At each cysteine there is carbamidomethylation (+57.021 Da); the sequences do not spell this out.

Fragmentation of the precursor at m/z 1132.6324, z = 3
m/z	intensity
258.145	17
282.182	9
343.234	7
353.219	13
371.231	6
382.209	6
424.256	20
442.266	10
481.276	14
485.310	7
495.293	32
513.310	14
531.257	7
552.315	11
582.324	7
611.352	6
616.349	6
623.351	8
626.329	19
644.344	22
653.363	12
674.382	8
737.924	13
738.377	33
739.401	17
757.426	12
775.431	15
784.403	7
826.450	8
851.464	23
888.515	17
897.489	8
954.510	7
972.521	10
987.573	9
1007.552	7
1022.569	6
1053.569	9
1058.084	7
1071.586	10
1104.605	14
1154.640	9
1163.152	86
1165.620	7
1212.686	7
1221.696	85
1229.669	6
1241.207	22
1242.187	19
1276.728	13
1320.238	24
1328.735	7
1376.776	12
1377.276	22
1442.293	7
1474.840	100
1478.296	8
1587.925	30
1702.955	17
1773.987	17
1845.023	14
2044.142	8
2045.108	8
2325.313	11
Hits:
* SLGLAAMLSAGVPLAAQAADLPGVPHVITSGNAVVK	0.99
Mods: none; Chemical formula: C151H255N41O45S; Monoisotopic mass: 3394.8646 Da; Share of listed intensity explained: 81%; Cleavages seen: 22 of 35; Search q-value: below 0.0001; From protein: Oxidative stress defense protein (GPY51_07590, A0A6L9JLV2); Protein positions: 5-40; Precursor neutral mass: 3394.875 Da
Assigned peaks:
258.145  b3
282.182  internal PLA
343.234  a4
353.219  b4-H2O
371.231  b4
424.256  b5-H2O
442.266  b5
481.276  internal PLAAQ
485.310  a6
495.293  b6-H2O
513.310  b6
552.315  internal PLAAQA
611.352  y12++
616.349  a7
626.329  b7-H2O
644.344  b7
674.382  y7
737.924  y15++
757.426  b8
775.431  y8
826.450  b9-H2O
888.515  y9
897.489  b10-H2O
954.510  b11-H2O
972.521  b11
987.573  y10
1022.569  y21++
1053.569  b12-H2O
1058.084  y22++
1071.586  b12
1154.640  y24-NH3++
1163.152  y24++
1212.686  y25++
1221.696  y12
1241.207  y26++
1276.728  y27++
1320.238  y28++
1376.776  y29++
1377.276  y29++ M+1
1442.293  y30++
1474.840  y15
1587.925  y16
1702.955  y17
1773.987  y18
1845.023  y19
2044.142  y21
2325.313  y24

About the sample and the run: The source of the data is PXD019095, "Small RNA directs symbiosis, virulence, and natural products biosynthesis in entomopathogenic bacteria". The sample is from Photorhabdus laumondii. Proteins were cut into peptides with trypsin. Spectra from Q Exactive.